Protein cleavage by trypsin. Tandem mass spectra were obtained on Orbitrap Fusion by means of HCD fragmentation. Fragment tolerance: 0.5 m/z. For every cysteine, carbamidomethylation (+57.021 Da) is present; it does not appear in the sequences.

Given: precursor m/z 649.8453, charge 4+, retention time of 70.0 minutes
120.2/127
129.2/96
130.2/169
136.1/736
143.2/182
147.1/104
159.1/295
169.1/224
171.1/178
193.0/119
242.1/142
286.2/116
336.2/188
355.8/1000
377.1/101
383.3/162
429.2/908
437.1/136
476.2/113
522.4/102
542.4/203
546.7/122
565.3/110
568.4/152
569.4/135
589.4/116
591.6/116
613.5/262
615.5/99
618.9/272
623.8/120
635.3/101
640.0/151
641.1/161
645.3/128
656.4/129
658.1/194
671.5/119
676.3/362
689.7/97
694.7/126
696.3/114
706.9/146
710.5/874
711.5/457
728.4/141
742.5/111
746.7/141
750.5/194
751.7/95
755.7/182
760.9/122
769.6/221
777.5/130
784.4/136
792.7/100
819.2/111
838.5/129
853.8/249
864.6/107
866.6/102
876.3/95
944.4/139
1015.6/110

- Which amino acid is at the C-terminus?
  K, that is, lysine.

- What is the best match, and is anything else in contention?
  AVAAYLKDHPAVDWVSYPALPGQK - 0.99

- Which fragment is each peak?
  y1-H2O 129.2
y1-NH3 130.2
Y immonium 136.1
a2 143.2
y1 147.1
W immonium 159.1
b2 171.1
b3 242.1
y7^2 355.8
y4 429.2
b5 476.2
y5 542.4
b6 589.4
y6 613.5
b12^2 618.9
b13^2 676.3
y7 710.5
y7 M+1 711.5
b14^2 769.6
b15^2 819.2

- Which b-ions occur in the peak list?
  b2, b3, b5, b6, b12, b13, b14 and b15.

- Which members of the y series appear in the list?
  y1, y4, y5, y6 and y7.

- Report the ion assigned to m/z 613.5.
  The peak at m/z 613.5 belongs to y6, i.e. the last 6 residues (ALPGQK), charge 1+.